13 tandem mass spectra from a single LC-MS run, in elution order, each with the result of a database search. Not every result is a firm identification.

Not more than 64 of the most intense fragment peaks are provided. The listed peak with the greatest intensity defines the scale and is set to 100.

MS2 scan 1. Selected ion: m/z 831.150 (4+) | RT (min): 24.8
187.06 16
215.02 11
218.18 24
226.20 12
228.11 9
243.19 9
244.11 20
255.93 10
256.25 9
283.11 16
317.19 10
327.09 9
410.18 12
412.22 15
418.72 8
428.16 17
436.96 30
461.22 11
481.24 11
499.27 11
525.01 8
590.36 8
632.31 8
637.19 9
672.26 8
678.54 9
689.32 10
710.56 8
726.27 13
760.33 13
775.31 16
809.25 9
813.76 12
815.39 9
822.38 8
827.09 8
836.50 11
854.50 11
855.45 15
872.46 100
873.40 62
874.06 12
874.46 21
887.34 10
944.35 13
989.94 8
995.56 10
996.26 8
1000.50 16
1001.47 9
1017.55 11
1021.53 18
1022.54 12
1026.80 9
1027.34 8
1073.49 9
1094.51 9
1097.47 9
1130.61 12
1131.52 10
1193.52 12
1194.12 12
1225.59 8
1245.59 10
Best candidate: VQEAARASGKVDPTYGLESSC[Carbamidomethyl]IAGTGPDEPEK picked at isotope +2
Assignment confidence: 0.70
Close rivals: other (confidence 0.30)
Ion assignments: {"b2": 228.11, "b4-H2O": 410.18, "b4": 428.16, "y8 2+": 436.96, "b5-H2O": 481.24, "b5": 499.27, "b7": 726.27, "y16-H2O 2+ or y24 3+": 836.50, "y8-H2O": 854.50, "y8-NH3": 855.45, "y8": 872.46, "y8 13C": 873.40, "y17 2+": 874.06, "y10": 1000.50, "y10 13C": 1001.47, "b11": 1097.47, "y23 2+": 1225.59}

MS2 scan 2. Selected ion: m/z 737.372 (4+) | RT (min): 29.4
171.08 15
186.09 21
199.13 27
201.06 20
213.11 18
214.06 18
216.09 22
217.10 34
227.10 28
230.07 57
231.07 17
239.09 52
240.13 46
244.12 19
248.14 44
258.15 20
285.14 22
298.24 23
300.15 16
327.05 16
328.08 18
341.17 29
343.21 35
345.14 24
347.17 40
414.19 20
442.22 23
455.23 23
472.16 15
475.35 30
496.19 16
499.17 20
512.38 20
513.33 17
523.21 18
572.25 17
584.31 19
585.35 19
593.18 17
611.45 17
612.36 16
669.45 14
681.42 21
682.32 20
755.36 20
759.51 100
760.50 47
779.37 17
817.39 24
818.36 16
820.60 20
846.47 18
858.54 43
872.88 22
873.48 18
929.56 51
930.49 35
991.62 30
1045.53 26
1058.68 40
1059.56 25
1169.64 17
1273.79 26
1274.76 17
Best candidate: QKPMNVGLSETQN[Deamidated]GGMSQEAVGNIKVTK
Assignment confidence: 0.55
Close rivals: QKPMNVGLSETQNGGMSQ[Deamidated]EAVGNIKVTK (confidence 0.30); other (confidence 0.15)
Localization is not certain.
Ion assignments (first sequence): {"b2-H2O": 239.09, "y2": 248.14, "b5 2+": 300.15, "y3": 347.17, "y4": 475.35, "b7": 755.36, "y7": 759.51, "y7 13C": 760.50, "y16 2+": 817.39, "y8": 858.54, "y9": 929.56, "y9 13C": 930.49, "y10": 1058.68, "y10 13C": 1059.56, "y11-NH3": 1169.64, "y12": 1273.79, "y12 13C": 1274.76}

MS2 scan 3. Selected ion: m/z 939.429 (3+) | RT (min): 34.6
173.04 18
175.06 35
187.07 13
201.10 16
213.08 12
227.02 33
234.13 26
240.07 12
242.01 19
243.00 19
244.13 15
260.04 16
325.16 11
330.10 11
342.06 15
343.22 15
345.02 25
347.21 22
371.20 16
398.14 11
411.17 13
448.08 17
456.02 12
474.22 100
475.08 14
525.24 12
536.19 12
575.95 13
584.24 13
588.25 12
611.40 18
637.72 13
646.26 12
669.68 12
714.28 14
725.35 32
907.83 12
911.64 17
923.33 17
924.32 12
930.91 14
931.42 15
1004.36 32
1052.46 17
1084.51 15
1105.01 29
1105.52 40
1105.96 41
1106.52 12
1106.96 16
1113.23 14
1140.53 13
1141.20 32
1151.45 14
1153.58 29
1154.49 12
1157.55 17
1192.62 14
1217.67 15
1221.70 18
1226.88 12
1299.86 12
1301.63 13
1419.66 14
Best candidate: IEEKLTPLPEDNSMNVDQDGDPSDR picked at isotope +2
Assignment confidence: 0.90
Close rivals: IEEKLTPLPEDN[Deamidated]SMNVDQDGDPSDR picked at isotope +1 (confidence 0.05)
The 1 Da shift has two readings: isotope or deamidation.
Chemical formula: C115H184N32O48S
Theoretical neutral mass: 2813.2661 Da
Ion assignments (first sequence): {"y1": 175.06, "b2": 243.00, "y4": 474.22, "y4 13C": 475.08, "b10 2+": 575.95, "y6": 646.26, "b6": 714.28, "b13-H2O 2+ or b13-NH3 2+": 725.35, "y9": 1004.36, "y11": 1217.67}

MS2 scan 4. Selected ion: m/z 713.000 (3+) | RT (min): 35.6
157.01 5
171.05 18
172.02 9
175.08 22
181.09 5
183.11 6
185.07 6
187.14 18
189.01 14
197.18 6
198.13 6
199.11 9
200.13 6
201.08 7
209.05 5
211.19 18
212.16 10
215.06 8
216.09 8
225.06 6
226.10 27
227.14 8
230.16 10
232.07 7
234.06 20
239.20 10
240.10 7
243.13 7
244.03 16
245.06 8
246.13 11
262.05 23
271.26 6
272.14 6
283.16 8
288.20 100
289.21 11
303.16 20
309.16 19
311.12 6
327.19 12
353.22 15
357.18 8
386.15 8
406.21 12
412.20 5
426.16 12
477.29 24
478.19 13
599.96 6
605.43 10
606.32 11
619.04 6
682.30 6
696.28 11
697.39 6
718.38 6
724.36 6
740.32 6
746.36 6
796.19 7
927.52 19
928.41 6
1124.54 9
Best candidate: no peptide assigned

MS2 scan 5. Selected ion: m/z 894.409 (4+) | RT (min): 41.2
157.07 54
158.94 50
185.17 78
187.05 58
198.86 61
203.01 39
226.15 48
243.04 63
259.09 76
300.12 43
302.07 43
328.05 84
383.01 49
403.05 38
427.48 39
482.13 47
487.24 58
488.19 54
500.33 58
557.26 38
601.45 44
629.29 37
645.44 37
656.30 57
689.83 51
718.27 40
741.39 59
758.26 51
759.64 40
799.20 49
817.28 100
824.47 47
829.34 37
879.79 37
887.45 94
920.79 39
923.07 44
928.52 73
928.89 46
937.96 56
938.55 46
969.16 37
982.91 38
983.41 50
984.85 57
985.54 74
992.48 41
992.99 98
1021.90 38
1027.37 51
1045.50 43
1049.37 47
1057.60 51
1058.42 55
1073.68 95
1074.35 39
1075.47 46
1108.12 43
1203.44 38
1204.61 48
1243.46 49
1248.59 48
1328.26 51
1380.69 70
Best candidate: LADDADDTPMEESALQNTNNAN[Deamidated]GIWEEEPKKK
Assignment confidence: 0.60
Close rivals: LADDADDTPMEESALQNTNN[Deamidated]ANGIWEEEPKKK (confidence 0.10); LADDADDTPMEESALQNTN[Deamidated]NANGIWEEEPKKK (confidence 0.10); other (confidence 0.20)
Localization is not certain.
Ion assignments (first sequence): {"a2": 157.07, "immonium W": 158.94, "b2": 185.17, "b3": 300.12, "y4": 500.33, "y5": 629.29, "b8": 817.28, "y7": 887.45, "b10-H2O": 1027.37, "y18 2+": 1057.60, "y8 or b20 2+": 1073.68}

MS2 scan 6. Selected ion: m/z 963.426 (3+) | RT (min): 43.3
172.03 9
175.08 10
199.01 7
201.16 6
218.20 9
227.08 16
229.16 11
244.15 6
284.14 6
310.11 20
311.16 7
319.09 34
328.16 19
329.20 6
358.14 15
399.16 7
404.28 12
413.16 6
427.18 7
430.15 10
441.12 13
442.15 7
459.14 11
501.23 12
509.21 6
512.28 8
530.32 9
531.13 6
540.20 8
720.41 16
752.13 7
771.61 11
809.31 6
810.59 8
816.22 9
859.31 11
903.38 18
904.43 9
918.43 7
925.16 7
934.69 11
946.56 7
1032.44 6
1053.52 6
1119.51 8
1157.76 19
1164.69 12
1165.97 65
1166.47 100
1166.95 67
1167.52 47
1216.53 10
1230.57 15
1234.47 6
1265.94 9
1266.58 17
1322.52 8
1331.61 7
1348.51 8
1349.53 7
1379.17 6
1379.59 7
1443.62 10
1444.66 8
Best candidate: MPETVPQEEMPGPPLNSESGEEAPTGR + a sodium ion in place of a proton (+21.982 Da) (site open)
Assignment confidence: 0.90
Close rivals: none
Ion assignments: {"y1": 175.08, "a2": 201.16, "b2": 229.16, "b6 2+": 328.16, "b3": 358.14, "y4-NH3": 413.16, "y4": 430.15, "b4-H2O": 441.12, "b4": 459.14, "y5": 501.23, "a5": 530.32, "b5-H2O": 540.20, "y8": 816.22, "y9": 903.38, "y9 13C": 904.43, "y10": 1032.44, "y20 2+": 1053.52, "y11": 1119.51, "y22 2+": 1166.47, "y12-NH3": 1216.53, "y24 2+": 1265.94, "b12": 1348.51, "b12 13C": 1349.53, "y26 2+": 1379.59, "y14": 1443.62, "y14 13C": 1444.66}

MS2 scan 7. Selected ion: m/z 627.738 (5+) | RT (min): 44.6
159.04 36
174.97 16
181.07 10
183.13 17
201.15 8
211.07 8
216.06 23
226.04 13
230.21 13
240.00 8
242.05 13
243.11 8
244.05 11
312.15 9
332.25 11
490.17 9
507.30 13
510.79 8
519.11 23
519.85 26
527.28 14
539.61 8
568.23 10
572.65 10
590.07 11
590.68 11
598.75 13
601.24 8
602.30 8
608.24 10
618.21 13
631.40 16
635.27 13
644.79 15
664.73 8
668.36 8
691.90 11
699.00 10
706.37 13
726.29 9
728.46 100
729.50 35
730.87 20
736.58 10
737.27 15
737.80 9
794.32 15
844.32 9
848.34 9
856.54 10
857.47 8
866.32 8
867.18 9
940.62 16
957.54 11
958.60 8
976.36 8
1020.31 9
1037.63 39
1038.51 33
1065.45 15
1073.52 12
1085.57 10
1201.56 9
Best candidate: SQTGWPRGVTQFGNKYIQQTKPLTLER picked at isotope +1
Assignment confidence: 0.90
Close rivals: none
Chemical formula: C140H221N41O41
Theoretical neutral mass: 3132.6469 Da
Ion assignments: {"immonium W": 159.04, "y1": 174.97, "b2": 216.06, "y5": 631.40, "y6": 728.46, "y6 13C": 729.50, "y7": 856.54, "y8": 957.54, "y8 13C": 958.60, "y9": 1085.57}

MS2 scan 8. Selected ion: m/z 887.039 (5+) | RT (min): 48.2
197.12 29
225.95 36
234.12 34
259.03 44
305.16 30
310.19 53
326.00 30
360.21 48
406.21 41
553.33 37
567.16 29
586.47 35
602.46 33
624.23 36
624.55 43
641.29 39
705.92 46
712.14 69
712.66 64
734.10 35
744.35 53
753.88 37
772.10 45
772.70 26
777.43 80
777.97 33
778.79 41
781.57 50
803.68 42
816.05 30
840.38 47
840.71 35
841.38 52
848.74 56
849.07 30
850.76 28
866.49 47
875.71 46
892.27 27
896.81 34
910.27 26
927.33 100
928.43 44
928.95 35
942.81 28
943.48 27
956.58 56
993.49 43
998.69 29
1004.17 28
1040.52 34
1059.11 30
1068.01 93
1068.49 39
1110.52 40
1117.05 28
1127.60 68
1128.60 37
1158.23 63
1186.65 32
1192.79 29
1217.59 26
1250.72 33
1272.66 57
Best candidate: NKGNVQNIHKEDKPLSLSMPVITEEEENESLSGTEFTASK picked at isotope +1
Assignment confidence: 0.85
Close rivals: other (confidence 0.15)
Chemical formula: C188H305N51O70S
Theoretical neutral mass: 4429.1595 Da
Ion assignments: {"y2": 234.12, "y3": 305.16, "y4": 406.21, "y5": 553.33, "b10 2+": 567.16, "b6": 641.29, "y8": 840.38, "b23 3+": 849.07, "y9-NH3": 910.27, "y9": 927.33, "y9 13C": 928.43, "y10": 1040.52, "b28 3+": 1059.11, "y11": 1127.60, "y11 13C": 1128.60, "b23 2+": 1272.66}

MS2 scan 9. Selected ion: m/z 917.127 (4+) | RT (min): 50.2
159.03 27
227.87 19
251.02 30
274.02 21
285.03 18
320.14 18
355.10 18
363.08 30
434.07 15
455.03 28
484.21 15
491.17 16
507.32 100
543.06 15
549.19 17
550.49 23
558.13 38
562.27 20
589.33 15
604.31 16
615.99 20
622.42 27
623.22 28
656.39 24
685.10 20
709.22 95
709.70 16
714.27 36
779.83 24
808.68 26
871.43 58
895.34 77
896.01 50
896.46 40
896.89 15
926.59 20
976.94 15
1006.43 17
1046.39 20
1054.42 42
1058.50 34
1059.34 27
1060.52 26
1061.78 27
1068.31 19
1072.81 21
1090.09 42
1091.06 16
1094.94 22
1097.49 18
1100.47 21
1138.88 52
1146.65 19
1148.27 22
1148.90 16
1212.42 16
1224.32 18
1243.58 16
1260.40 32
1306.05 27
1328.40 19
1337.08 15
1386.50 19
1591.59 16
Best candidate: KRSS[Phospho]SEDDDLDVESDFDDASINSYSVSDGSTSR
Assignment confidence: 0.30
Close rivals: KRSSS[Phospho]EDDDLDVESDFDDASINSYSVSDGSTSR (confidence 0.30); KRS[Phospho]SSEDDDLDVESDFDDASINSYSVSDGSTSR (confidence 0.25); other (confidence 0.15)
Localization is not certain.
Ion assignments (first sequence): {"b2": 285.03, "y7 2+ or b3-NH3": 355.10, "y3": 363.08, "y5": 507.32, "b10-H3PO4 2+": 558.13, "y6-H2O": 604.31, "b11-H3PO4 2+": 615.99, "y6": 622.42, "y7": 709.22, "b12 2+": 714.27, "y9": 895.34, "y10": 1058.50, "y10 13C": 1059.34, "b18 2+": 1068.31, "b19-H2O 2+": 1094.94, "b9": 1100.47, "b22-H3PO4 2+": 1212.42, "b11": 1328.40, "b24-H3PO4 2+": 1337.08, "b24 2+": 1386.50}

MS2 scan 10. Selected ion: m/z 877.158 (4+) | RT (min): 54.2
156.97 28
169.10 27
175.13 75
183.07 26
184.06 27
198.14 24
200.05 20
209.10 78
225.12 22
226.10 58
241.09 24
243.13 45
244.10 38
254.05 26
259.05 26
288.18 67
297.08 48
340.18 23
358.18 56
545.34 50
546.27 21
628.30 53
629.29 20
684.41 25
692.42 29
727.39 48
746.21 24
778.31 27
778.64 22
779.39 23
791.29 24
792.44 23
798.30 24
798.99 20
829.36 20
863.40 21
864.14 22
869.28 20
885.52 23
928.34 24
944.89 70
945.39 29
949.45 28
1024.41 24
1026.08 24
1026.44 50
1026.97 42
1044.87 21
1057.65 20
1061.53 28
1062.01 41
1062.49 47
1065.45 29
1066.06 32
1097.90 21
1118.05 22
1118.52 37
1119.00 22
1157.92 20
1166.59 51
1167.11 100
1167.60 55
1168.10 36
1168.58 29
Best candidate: SSAPAQEEEEDPLAYYEN[Deamidated]HTSQIEIVRQDR
Assignment confidence: 0.35
Close rivals: SSAPAQEEEEDPLAYYENHTSQIEIVRQ[Deamidated]DR (confidence 0.25); SSAPAQEEEEDPLAYYENHTSQ[Deamidated]IEIVRQDR (confidence 0.15); SSAPAQEEEEDPLAYYENHTSQIEIVRQDR picked at isotope +1 (confidence 0.05); other (confidence 0.20)
Ion assignments (first sequence): {"b2-H2O or y1-H2O": 156.97, "y1": 175.13, "y18 3+": 746.21, "y19 3+": 778.64, "y13 2+": 798.99, "y14 2+": 863.40, "y15 2+": 944.89, "y16 2+": 1026.44, "y17 2+": 1062.49, "y18 2+": 1118.52, "y19 2+": 1167.11}

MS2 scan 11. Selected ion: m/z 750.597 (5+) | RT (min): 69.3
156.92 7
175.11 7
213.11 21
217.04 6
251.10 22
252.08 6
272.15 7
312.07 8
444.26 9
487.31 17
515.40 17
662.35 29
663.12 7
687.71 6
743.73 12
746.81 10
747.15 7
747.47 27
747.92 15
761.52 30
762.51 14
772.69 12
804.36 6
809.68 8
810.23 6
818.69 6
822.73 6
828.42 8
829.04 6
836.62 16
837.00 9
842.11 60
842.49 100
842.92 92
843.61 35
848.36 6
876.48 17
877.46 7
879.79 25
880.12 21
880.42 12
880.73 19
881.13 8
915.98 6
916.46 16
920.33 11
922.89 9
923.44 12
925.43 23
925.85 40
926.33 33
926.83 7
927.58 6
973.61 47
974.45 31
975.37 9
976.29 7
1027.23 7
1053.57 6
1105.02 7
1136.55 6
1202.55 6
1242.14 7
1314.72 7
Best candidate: RPVQAWVESLRGFEQERVGLADLHPDVFATAPR picked at isotope +2
Assignment confidence: 0.90
Close rivals: none
Chemical formula: C168H260N50O48
Theoretical neutral mass: 3745.9441 Da
Ion assignments: {"y1": 175.11, "y2": 272.15, "y4": 444.26, "y9 2+": 487.31, "y5": 515.40, "y6": 662.35, "precursor-H2O 5+": 746.81, "y7": 761.52, "y7 13C": 762.51, "b14 2+": 828.42, "b22 3+": 842.49, "y8": 876.48, "y8 13C": 877.46, "b23 3+": 880.12, "b24 3+": 925.85, "y9": 973.61, "y9 13C": 974.45, "b9": 1053.57}

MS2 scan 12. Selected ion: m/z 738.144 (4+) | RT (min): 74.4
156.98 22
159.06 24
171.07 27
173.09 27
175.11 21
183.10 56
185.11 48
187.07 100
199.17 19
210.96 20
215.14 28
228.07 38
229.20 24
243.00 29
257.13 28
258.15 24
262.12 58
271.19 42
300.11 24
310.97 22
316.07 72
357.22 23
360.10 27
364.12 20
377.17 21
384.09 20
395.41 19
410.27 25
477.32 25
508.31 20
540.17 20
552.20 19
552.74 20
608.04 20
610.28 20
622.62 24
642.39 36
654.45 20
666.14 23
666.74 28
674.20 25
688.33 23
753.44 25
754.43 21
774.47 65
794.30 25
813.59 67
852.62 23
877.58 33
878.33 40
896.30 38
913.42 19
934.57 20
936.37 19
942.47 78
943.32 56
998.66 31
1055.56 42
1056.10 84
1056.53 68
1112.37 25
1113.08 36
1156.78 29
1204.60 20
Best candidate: GEELLSPLNLEQAAYARDALAKAVYSR picked at isotope +1
Assignment confidence: 0.98
Close rivals: none
Chemical formula: C130H210N36O42
Theoretical neutral mass: 2947.5403 Da
Ion assignments: {"a2": 159.06, "y1": 175.11, "b2": 187.07, "y2": 262.12, "b3": 316.07, "y18 3+": 666.14, "y21 3+": 774.47, "y7": 794.30, "y15 2+": 813.59, "y16 2+": 877.58, "b9-NH3": 936.37, "y17 2+": 942.47, "y18 2+": 998.66, "y19 2+": 1055.56, "y20 2+": 1112.37}

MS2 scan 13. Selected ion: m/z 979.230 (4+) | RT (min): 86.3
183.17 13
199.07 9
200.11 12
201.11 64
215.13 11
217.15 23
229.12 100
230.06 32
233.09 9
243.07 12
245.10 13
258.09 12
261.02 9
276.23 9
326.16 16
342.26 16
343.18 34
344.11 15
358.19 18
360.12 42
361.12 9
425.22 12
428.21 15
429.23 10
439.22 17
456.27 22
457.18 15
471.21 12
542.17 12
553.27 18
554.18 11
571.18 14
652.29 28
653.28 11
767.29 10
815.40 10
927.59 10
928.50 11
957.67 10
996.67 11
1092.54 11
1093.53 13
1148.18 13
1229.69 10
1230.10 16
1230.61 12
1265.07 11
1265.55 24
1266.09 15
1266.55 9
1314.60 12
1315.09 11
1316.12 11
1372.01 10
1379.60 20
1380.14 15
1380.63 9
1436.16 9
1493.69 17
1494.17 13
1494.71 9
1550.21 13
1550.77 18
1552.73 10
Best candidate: no peptide assigned

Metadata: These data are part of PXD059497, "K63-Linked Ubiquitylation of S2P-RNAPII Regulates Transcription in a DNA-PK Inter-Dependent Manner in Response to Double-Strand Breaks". Sample source (organism): Homo sapiens. Sample details: strain: U2OS; material: cell lysate immunoprecipitate; treatment: neocarzinostatin; time: 30 min; antibody: S2P-RNAPII; extract: immunoprecipitation, on-bead digestion. The digesting enzyme was trypsin. Instrument: Orbitrap Fusion Lumos; fragmentation: HCD. Fragments were measured at unit resolution, so match them within 0.5 m/z.